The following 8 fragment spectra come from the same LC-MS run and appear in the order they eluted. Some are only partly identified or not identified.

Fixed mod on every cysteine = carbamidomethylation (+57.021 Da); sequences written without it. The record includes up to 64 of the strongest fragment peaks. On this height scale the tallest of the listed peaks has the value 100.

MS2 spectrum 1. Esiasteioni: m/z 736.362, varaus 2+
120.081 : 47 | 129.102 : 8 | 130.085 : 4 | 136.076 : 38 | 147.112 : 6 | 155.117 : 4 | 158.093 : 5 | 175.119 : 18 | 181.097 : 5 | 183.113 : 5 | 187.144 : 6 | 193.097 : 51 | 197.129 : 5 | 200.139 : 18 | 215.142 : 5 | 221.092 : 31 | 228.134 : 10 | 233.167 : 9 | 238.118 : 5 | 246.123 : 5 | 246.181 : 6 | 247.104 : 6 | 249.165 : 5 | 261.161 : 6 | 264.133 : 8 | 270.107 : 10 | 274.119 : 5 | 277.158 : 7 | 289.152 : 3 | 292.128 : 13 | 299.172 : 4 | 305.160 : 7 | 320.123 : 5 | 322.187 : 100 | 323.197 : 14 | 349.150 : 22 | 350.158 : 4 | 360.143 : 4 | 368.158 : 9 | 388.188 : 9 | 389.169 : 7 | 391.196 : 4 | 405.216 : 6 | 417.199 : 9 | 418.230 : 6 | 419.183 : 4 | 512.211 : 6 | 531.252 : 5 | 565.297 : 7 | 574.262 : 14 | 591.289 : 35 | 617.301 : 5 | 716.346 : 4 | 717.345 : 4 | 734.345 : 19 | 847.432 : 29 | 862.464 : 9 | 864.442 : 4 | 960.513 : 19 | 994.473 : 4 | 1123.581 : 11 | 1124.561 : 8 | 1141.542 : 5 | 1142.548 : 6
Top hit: GYQYLLE(+14.02)PGDFR
Confidence: highly likely
PTMs: methylation on E7
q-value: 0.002
Protein's organism: Mus musculus
What each peak is: 175.119 -> y(1), 322.187 -> y(2), 591.289 -> y(5), 734.345 -> y(6), 847.432 -> y(7), 960.513 -> y(8), 1123.581 -> y(9), 221.092 -> b(2), 349.150 -> b(3), 512.211 -> b(4), 158.093 -> y(1)-NH3, 305.160 -> y(2)-NH3, 574.262 -> y(5)-NH3, 193.097 -> a(2), 264.133 -> internal-YQ-CO, 270.107 -> internal-PGD, 292.128 -> internal-YQ, 320.123 -> internal-GDF, 405.216 -> internal-QYL, 120.081 -> imm. F, 136.076 -> imm. Y

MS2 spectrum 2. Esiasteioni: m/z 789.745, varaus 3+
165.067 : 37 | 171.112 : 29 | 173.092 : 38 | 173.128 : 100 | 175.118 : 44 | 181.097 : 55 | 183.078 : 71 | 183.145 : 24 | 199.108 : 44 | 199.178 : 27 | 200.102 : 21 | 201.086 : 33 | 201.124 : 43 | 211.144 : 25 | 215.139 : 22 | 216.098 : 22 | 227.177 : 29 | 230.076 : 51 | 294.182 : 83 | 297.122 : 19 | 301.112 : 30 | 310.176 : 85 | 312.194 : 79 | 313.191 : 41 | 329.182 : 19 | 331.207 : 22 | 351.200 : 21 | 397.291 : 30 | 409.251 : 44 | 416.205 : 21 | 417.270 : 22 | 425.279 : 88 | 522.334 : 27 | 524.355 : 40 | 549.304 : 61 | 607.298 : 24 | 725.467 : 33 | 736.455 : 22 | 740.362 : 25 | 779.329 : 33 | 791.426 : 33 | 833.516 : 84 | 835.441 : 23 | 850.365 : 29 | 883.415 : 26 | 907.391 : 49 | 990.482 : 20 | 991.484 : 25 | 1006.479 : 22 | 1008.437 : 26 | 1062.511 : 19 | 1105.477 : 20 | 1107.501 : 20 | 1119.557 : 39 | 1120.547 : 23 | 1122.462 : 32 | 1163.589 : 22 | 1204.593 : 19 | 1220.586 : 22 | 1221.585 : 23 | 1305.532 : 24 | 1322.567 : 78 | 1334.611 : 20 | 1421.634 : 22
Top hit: (+42.01)-ASNTGAGDRFSTDVLPTLLVYK
Confidence: about even
What each peak is: 310.176 -> y(2), 409.251 -> y(3), 522.334 -> y(4), 736.455 -> y(6), 833.516 -> y(7), 201.086 -> b(2), 1322.567 -> b(13), 1421.634 -> b(14), 183.078 -> b(2)-H2O, 297.122 -> b(3)-H2O, 1305.532 -> b(13)-NH3, 173.092 -> a(2), 294.182 -> internal-LPT-H2O, 312.194 -> internal-LPT, 425.279 -> internal-LPTL

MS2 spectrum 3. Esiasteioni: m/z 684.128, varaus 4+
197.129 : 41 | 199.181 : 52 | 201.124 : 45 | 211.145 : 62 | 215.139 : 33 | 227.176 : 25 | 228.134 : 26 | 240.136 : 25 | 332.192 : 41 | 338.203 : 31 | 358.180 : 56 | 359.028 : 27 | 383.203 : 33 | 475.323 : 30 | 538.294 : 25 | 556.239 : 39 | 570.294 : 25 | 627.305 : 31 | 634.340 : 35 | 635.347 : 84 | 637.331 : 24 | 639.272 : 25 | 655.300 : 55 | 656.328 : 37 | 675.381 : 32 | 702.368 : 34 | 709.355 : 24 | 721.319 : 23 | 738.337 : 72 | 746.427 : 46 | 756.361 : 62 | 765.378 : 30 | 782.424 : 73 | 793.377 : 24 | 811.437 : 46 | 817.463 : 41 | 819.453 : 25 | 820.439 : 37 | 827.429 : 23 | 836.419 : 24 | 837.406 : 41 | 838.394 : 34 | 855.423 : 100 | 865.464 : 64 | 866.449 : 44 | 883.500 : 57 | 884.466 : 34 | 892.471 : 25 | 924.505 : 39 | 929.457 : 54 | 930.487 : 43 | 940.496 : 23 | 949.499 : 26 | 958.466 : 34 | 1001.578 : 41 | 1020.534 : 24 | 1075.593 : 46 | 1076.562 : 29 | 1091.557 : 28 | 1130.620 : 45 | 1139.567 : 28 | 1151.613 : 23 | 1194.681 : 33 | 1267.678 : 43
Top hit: SKDD(-18.01)QVTVIGAGVTLHEALAAAESLKK
Confidence: less likely
Alternatives: SKD(-18.01)DQVTVIGAGVTLHEALAAAESLKK (less likely); S(-18.01)KDDQVTVIGAGVTLHEALAAAESLKK (less likely)
Too few site-determining ions to place the modification firmly.
Protein's organism: Mus musculus
What each peak is under the best match: 475.323 -> y(4), 338.203 -> y(6)^2, 746.427 -> y(7), 817.463 -> y(8), 1001.578 -> y(10), 1130.620 -> y(11), 1267.678 -> y(12), 634.340 -> y(12)^2, 819.453 -> y(16)^2, 883.500 -> y(18)^2, 556.239 -> b(5), 655.300 -> b(6), 756.361 -> b(7), 855.423 -> b(8), 820.439 -> b(25)^3, 782.424 -> y(15)-NH3^2, 738.337 -> b(7)-H2O, 837.406 -> b(8)-H2O, 838.394 -> b(8)-NH3, 627.305 -> a(6), 228.134 -> internal-AGV

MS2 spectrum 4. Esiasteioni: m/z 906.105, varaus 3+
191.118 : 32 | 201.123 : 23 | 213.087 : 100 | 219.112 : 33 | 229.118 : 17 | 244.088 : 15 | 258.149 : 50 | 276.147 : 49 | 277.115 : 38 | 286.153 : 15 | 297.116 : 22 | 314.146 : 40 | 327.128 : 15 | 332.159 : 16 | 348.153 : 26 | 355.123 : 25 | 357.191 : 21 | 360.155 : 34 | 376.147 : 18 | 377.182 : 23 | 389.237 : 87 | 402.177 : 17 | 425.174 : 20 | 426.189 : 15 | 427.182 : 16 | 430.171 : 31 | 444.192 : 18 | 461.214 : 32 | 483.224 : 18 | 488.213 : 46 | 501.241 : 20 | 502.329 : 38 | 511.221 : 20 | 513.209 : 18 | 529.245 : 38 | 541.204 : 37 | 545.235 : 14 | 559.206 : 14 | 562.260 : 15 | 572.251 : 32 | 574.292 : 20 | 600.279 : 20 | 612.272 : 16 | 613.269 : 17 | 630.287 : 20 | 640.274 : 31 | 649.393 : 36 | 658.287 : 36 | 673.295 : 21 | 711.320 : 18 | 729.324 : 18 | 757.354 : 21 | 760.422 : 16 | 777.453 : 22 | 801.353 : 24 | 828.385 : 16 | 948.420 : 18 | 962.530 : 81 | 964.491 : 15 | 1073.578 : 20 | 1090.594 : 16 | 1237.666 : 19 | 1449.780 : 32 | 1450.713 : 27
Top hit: VEN(+0.98)GAWVAFEYPDFQGQQFILEK
Confidence: highly likely
PTMs: deamidation on N3
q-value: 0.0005
Protein's organism: Mus musculus
What each peak is: 389.237 -> y(3), 502.329 -> y(4), 649.393 -> y(5), 777.453 -> y(6), 962.530 -> y(8), 1090.594 -> y(9), 1237.666 -> y(10), 229.118 -> b(2), 658.287 -> b(6), 757.354 -> b(7), 828.385 -> b(8), 258.149 -> y(2)-H2O, 760.422 -> y(6)-NH3, 1073.578 -> y(9)-NH3, 640.274 -> b(6)-H2O, 201.123 -> a(2), 630.287 -> a(6), 314.146 -> internal-QGQ, 357.191 -> internal-AWV, 360.155 -> internal-PDF, 430.171 -> internal-N(+0.98)GAW, 461.214 -> internal-FQGQ, 488.213 -> internal-PDFQ, 511.221 -> internal-AFEY, 545.235 -> internal-PDFQG, 673.295 -> internal-PDFQGQ

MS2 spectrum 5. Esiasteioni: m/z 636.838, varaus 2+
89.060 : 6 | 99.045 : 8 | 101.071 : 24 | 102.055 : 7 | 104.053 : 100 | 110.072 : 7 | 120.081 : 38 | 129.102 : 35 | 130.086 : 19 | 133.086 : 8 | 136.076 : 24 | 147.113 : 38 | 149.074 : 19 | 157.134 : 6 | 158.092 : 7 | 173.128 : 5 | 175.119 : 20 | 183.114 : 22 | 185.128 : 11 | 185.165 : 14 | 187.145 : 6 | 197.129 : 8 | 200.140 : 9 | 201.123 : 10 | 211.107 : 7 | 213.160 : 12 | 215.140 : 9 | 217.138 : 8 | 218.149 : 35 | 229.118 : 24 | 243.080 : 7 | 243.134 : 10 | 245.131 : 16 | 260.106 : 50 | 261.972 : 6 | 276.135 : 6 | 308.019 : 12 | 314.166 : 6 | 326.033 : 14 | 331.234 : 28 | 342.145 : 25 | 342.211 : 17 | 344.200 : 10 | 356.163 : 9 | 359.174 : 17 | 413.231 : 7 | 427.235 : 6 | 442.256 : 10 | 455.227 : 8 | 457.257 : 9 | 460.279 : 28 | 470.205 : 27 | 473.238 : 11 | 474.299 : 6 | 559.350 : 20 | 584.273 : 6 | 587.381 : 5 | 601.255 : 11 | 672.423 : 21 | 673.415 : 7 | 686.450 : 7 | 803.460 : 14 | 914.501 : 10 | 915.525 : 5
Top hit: (-18.01)-EVMQMLVELAK
Confidence: more likely than not
What each peak is: 147.113 -> y(1), 218.149 -> y(2), 331.234 -> y(3), 460.279 -> y(4), 559.350 -> y(5), 672.423 -> y(6), 803.460 -> y(7), 211.107 -> b(2), 342.145 -> b(3), 470.205 -> b(4), 601.255 -> b(5), 129.102 -> y(1)-H2O, 130.086 -> y(1)-NH3, 200.140 -> y(2)-H2O, 201.123 -> y(2)-NH3, 914.501 -> y(8)-NH3, 457.257 -> y(8)-H2O^2, 183.114 -> a(2), 157.134 -> internal-LA-CO, 185.128 -> internal-LA, 185.165 -> internal-LV-CO, 213.160 -> internal-LV, 215.140 -> internal-EL-CO, 217.138 -> internal-ML-CO, 229.118 -> internal-VE, 243.134 -> internal-EL, 245.131 -> internal-ML, 260.106 -> internal-MQ, 344.200 -> internal-MLV, 359.174 -> internal-VMQ, 473.238 -> internal-MLVE, 101.071 -> imm. Q, 102.055 -> imm. E, 104.053 -> imm. M

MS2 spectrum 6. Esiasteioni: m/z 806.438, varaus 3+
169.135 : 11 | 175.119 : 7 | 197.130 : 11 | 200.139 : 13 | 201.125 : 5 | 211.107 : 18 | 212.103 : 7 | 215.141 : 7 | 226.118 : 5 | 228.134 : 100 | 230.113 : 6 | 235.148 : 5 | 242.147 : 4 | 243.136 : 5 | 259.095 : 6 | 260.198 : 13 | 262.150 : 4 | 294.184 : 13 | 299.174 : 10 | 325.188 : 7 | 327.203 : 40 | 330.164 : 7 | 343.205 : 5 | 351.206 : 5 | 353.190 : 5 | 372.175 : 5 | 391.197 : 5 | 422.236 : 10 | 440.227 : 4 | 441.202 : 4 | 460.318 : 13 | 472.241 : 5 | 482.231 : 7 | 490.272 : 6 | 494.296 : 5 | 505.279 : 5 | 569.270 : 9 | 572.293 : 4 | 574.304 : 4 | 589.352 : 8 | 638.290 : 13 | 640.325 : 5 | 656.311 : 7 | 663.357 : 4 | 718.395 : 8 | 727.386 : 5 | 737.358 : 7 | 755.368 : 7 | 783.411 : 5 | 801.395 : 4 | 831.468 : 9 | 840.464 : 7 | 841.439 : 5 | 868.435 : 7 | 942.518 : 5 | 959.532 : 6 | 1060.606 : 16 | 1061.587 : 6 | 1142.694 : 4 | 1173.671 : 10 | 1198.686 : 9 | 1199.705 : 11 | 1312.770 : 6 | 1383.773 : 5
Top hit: VQVYPPVGAM(+15.99)SVLTQLQ(+0.98)ESLLK
Confidence: almost certain
PTMs: oxidation on M10 and deamidation on Q17
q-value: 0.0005
Protein's organism: Mus musculus
What each peak is: 260.198 -> y(2), 460.318 -> y(4), 589.352 -> y(5), 718.395 -> y(6), 831.468 -> y(7), 959.532 -> y(8), 1060.606 -> y(9), 1173.671 -> y(10), 228.134 -> b(2), 327.203 -> b(3), 490.272 -> b(4), 840.464 -> b(8), 942.518 -> y(8)-NH3, 211.107 -> b(2)-NH3, 200.139 -> a(2), 169.135 -> internal-PV-CO, 197.130 -> internal-PV, 201.125 -> internal-SL, 212.103 -> internal-TQ-H2O, 215.141 -> internal-LT, 230.113 -> internal-TQ, 243.136 -> internal-LQ(+0.98), 294.184 -> internal-PPV, 325.188 -> internal-PVGA, 330.164 -> internal-ESL, 351.206 -> internal-PPVG, 372.175 -> internal-LQ(+0.98)E, 391.197 -> internal-QVY, 472.241 -> internal-TQLQ(+0.98)

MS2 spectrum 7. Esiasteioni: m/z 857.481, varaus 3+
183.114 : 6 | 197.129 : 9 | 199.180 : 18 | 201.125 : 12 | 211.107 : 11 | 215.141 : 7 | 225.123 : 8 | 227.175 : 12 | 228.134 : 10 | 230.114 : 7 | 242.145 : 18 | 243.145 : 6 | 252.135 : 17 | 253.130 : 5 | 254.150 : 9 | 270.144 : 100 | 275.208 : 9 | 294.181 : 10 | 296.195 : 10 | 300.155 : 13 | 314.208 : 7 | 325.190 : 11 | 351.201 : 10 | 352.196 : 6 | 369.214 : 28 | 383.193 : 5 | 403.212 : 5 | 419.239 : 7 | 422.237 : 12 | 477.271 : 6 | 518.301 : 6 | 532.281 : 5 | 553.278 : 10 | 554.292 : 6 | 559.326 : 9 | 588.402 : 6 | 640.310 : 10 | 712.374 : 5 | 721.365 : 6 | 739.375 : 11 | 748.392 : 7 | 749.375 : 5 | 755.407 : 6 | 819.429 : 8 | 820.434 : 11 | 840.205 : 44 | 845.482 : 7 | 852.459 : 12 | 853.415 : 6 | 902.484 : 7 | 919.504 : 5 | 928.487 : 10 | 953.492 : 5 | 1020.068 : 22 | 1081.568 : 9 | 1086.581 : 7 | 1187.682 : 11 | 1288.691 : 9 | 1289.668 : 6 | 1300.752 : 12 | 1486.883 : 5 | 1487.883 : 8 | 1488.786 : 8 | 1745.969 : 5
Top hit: (+42.01)-VQVYPPVGAMSVLTQLQESLLKK
Confidence: less likely
What each peak is: 275.208 -> y(2), 588.402 -> y(5), 1187.682 -> y(10), 1300.752 -> y(11), 1486.883 -> y(13), 1745.969 -> y(16), 1020.068 -> y(19)^2, 270.144 -> b(2), 369.214 -> b(3), 532.281 -> b(4), 953.492 -> b(9), 252.135 -> b(2)-H2O, 351.201 -> b(3)-H2O, 242.145 -> a(2), 228.134 -> internal-VGA, 254.150 -> internal-PVG, 294.181 -> internal-PPV, 296.195 -> internal-VLT-H2O, 314.208 -> internal-VLT, 422.237 -> internal-PPVGA, 553.278 -> internal-PPVGAM, 1487.883 -> y(13) isotope

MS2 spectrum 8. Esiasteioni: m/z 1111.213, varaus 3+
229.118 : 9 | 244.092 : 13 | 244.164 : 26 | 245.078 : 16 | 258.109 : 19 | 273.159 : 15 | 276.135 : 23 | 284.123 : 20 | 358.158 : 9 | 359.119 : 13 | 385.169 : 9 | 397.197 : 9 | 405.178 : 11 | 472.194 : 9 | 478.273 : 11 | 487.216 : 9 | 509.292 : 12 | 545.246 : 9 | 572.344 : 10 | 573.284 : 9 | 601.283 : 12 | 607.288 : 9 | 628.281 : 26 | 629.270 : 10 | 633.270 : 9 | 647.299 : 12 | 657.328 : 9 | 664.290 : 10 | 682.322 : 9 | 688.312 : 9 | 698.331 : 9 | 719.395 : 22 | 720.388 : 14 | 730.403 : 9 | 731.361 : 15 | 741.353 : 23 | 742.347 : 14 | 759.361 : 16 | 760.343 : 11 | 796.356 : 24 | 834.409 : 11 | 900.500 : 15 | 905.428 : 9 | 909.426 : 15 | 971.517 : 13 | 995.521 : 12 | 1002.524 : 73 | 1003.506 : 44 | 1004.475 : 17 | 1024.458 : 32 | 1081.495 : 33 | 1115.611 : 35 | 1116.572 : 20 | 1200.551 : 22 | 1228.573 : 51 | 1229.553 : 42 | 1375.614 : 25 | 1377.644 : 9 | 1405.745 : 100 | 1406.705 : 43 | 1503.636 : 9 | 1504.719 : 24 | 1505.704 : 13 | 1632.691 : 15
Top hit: (+26.02)-VFVHGDDLDGFFQEIDENILPADFGGTLPK
Confidence: about even
What each peak is: 244.164 -> y(2), 572.344 -> y(6), 719.395 -> y(7), 1002.524 -> y(10), 1115.611 -> y(11), 273.159 -> b(2), 509.292 -> b(4), 796.356 -> b(7), 1024.458 -> b(9), 1081.495 -> b(10), 1228.573 -> b(11), 1375.614 -> b(12), 688.312 -> b(12)^2, 284.123 -> internal-PAD, 358.158 -> internal-EID, 359.119 -> internal-DEN, 405.178 -> internal-FQE

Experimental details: The sample material stems from Mus musculus. Conditions of this sample: strain: C57BL/6J; material: retina; extract: global proteome (no glycan enrichment). Protease used: trypsin. Spectra were acquired by HCD fragmentation; the instrument was LTQ Orbitrap Velos.